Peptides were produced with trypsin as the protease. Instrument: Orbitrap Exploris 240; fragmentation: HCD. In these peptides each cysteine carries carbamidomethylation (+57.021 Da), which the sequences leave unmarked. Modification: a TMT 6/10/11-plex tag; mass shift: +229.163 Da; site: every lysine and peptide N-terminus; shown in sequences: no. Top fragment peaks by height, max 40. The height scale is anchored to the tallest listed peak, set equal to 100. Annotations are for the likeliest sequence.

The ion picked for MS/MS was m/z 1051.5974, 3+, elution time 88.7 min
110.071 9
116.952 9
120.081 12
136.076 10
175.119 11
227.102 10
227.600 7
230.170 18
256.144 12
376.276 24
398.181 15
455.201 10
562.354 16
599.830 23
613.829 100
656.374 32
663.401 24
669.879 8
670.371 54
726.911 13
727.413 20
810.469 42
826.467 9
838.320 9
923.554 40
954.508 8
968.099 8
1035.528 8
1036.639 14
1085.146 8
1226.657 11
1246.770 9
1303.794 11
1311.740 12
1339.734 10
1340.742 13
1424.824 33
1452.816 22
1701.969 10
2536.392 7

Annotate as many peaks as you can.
[(376.28, "y1"), (562.35, "y2"), (663.40, "y3"), (810.47, "y4"), (923.55, "y5"), (1036.64, "y6"), (1246.77, "y8"), (1303.79, "y9"), (1226.66, "b9"), (613.83, "b9²⁺"), (1339.73, "b10"), (670.37, "b10²⁺"), (1452.82, "b11"), (726.91, "b11²⁺"), (1311.74, "a10"), (1424.82, "a11"), (227.10, "EP internal"), (398.18, "PWN internal"), (455.20, "PWNG internal"), (120.08, "imm. F"), (230.17, "cleaved tag"), (727.41, "b11²⁺ 13C"), (1340.74, "b10 13C")]

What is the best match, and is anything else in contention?
#1 REPIGVCGQIIPWNGPLIIFTWK, very high

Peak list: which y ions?
y1, y2, y3, y4, y5, y6, y8 and y9.

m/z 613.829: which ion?
m/z 613.829: b9²⁺, the first 9 residues (REPIGVCGQ), charge 2+.

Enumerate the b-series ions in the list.
b9, b10 and b11.

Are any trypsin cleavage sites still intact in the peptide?
1 missed: after R1.